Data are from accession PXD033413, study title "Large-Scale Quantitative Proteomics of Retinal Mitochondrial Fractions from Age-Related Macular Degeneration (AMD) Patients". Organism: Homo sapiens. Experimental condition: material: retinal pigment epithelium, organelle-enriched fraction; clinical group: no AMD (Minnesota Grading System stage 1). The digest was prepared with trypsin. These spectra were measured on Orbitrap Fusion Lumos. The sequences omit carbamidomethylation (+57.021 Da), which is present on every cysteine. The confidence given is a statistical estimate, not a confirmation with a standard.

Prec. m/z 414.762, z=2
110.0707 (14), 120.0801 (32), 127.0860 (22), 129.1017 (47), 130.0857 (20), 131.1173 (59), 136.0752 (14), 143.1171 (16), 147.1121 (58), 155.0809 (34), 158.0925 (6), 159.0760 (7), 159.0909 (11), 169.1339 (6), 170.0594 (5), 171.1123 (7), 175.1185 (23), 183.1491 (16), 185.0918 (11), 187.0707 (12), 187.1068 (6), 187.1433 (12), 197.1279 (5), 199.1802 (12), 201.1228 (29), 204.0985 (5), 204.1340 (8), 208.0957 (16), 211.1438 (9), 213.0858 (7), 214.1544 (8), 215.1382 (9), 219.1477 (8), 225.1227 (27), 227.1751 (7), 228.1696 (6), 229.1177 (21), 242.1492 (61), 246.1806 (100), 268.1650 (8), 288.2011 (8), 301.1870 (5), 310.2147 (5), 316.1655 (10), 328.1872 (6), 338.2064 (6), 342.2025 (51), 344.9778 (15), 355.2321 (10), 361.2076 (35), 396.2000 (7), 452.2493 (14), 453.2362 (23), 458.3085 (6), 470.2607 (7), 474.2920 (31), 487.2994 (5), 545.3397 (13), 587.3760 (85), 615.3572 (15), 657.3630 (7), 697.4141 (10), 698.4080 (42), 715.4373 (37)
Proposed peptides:
1. LQLLDVK (confidence 99%)
Modifications: none | Molecular formula: C38H69N9O11 | Theoretical neutral mass: 827.5117 Da | Backbone bonds with an ion: 6 of 6 | Protein match: Protein VAC14 homolog (VAC14, Q08AM6) | Protein positions: 682-688 | Protein's organism: Homo sapiens
Explained peaks:
y2 246.1806
y5 587.3760
b2 242.1492
y1 147.1121
int. LLD 342.2025
y1-H2O 129.1017
y6-NH3 698.4080
y6 715.4373
y3 361.2076
y4 474.2920
int. LD-CO 201.1228
b2-NH3 225.1227
int. LD 229.1177
y1-NH3 130.0857
int. LL-CO 199.1802
b3 355.2321
a2 214.1544
int. QLLD 470.2607
int. LL 227.1751
b3-NH3 338.2064
int. LDV 328.1872
y2-H2O 228.1696